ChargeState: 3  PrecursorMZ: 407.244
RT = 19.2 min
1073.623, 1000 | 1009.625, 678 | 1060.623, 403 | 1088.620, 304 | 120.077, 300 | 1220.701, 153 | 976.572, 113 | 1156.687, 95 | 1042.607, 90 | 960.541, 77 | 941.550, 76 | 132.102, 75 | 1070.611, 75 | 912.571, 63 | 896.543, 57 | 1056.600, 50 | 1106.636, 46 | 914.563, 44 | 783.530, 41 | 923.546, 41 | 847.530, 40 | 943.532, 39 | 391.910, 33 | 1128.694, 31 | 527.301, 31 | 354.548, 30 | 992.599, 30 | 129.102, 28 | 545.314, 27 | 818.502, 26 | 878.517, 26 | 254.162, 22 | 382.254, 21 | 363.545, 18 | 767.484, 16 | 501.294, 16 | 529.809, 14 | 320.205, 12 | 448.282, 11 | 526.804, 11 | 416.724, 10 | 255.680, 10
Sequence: RPKKEKSSFL 99%
Formula: C55H94N16O15 | Theoretical neutral mass: 1218.7085 Da | Matched intensity: 25% | Bond coverage: 7 of 9 | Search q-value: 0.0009 | Protein's organism: Homo sapiens | Neutral mass: 1218.710 Da
Annotation: 132.102: y1; 254.162: b2; 255.680: b4++; 320.205: b5++; 382.254: b3; 767.484: b6; 923.546: b8-H2O; 941.550: b8; 1060.623: a9; 1070.611: b9-H2O; 1088.620: b9

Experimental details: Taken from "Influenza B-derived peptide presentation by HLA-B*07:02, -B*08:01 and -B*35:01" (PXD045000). Sample: Homo sapiens. Conditions of this sample: strain: C1R.B*07:02; material: B-lymphoblastoid cells; genotype: transfected with HLA-B*07:02; treatment: uninfected; extract: HLA class I peptides immunopurified with W6/32 antibody; fraction: pool 4. No protease digestion was performed before the peptides were measured. Spectrometer: Q Exactive.